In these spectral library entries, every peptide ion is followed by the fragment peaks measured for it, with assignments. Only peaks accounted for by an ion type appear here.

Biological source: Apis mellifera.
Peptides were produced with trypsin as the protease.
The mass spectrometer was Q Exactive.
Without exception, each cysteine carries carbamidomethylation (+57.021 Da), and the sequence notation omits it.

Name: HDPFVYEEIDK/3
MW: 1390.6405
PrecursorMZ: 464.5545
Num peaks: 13
110.072 49 Imm-H
120.081 77 Imm-F
129.102 94 y1-H2O+
130.087 27 y1-NH3+
136.076 100 Imm-Y
147.113 33 y1+
253.093 39 b2+
262.141 14 y2+
350.143 5 b3+
497.211 22 b4+
504.273 5 y4+
596.289 5 b5+
633.304 9 y5+
Confidence in the match: 0.99